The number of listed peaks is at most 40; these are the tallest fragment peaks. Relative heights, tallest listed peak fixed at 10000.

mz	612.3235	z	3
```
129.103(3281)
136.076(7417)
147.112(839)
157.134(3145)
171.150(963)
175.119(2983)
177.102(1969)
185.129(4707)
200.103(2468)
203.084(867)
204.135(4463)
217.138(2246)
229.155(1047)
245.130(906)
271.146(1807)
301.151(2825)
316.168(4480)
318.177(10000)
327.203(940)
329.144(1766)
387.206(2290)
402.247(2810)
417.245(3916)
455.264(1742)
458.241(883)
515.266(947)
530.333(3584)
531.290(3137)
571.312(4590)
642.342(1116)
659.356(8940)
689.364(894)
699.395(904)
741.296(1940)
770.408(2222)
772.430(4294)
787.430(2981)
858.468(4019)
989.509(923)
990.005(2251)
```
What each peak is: [(147.112, "y1"), (204.135, "y2"), (318.177, "y3"), (417.245, "y4"), (530.333, "y5"), (787.430, "y7"), (858.468, "y8"), (989.509, "y9"), (185.129, "b2"), (316.168, "b3"), (129.103, "y1-H2O"), (301.151, "y3-NH3"), (642.342, "y6-NH3"), (770.408, "y7-NH3"), (157.134, "a2"), (200.103, "int AQ"), (203.084, "int AM"), (217.138, "int ML-CO"), (245.130, "int ML"), (327.203, "int LVN"), (329.144, "int AQE"), (387.206, "int AMLA")]
Candidate: LAMLAAAGFMAQELVNGK
Conf.: 99%
Monoisotopic mass: 1833.9481 Da
Explained intensity: 56%
Bond coverage: 10 of 17
Protein: Uncharacterized protein (PTTT1_LOCUS39300, A0A8J9SEX7)
Stretches of unproven order: L1-A2, L4-F9, Q12-E13

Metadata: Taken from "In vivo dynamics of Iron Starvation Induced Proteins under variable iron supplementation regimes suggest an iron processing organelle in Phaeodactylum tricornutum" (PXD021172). The origin of the sample is Phaeodactylum tricornutum. For digestion, trypsin was used. What were the spectra measured on? Q Exactive Plus.